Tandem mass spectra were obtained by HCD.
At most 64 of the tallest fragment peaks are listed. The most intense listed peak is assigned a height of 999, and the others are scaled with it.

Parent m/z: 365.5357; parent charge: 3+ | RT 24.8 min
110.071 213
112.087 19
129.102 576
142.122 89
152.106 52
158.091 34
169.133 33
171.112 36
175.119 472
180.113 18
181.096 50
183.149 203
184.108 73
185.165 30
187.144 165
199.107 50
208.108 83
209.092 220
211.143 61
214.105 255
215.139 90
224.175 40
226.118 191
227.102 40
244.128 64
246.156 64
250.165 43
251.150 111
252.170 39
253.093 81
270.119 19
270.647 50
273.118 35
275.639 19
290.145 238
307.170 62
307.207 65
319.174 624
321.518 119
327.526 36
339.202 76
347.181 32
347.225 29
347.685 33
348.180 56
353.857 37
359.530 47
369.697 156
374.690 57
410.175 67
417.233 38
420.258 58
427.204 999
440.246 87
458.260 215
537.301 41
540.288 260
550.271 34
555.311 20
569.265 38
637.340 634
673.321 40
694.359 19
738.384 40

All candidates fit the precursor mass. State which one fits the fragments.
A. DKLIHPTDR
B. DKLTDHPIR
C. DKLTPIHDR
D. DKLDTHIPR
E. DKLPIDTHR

C
A count of matched b and y ions gives 5 for A, 7 for B, 13 for C, 4 for D and 4 for E.

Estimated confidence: 0.99
Fragment ions: y1 175.119; y2 290.145; y3 427.204; y3++ 214.105; y4 540.288; y4++ 270.647; y5 637.340; y5++ 319.174; y6 738.384; y6++ 369.697; b2 244.128; b4 458.260; b5 555.311; y1-NH3 158.091; y2-NH3 273.118; y3-NH3 410.175; y7-H2O++ 417.233; b2-H2O 226.118; b2-NH3 227.102; b3-H2O 339.202; b4-H2O 440.246; b5-H2O 537.301; precursor-H2O+++ 359.530; internal TP-CO 171.112; internal TP-H2O 181.096; internal PI-CO 183.149; internal LT-CO 187.144; internal TP 199.107; internal PI 211.143; internal LT 215.139; internal IH 251.150; internal HD 253.093; H immonium 110.071; R-NH3 immonium 112.087